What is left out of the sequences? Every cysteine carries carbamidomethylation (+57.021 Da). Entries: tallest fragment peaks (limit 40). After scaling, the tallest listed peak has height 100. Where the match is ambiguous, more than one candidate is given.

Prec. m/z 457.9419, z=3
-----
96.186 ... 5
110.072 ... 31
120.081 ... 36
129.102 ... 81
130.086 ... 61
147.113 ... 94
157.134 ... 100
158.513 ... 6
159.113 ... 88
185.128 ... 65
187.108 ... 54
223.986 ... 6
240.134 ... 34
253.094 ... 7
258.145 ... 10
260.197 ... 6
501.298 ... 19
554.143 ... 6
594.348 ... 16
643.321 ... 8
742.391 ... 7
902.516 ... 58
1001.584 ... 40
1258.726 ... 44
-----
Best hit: IASVVGARPNFIK 99%
Calculated monoisotopic mass: 1370.8034 Da
Precursor mass error: +0.3 ppm
Cleavages seen: 6 of 12
Protein: UDP-N-acetylglucosamine 2-epimerase (NVIE_008910, A0A060HEM0)
Organism: Nitrososphaera viennensis
Peak assignments: {"y1": 147.113, "y2": 260.197, "y8": 902.516, "y9": 1001.584, "y9 2+": 501.298, "y11 2+": 594.348, "y12": 1258.726, "b2": 185.128, "y1-H2O": 129.102, "y1-NH3": 130.086, "a2": 157.134, "int. SV-CO": 159.113, "int. SV": 187.108, "int. ASV-H2O": 240.134, "int. ASV": 258.145, "imm(F)": 120.081}

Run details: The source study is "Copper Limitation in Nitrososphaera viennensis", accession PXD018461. This one is from Nitrososphaera viennensis EN76. Sample conditions: strain: EN76; material: cells; treatment: copper limitation (TETA chelator); time: 13 days; extract: TRIzol protein extract. The enzyme used for digestion was trypsin. The data come from Q Exactive Plus. Note that fragments of known charge are reported as if singly charged.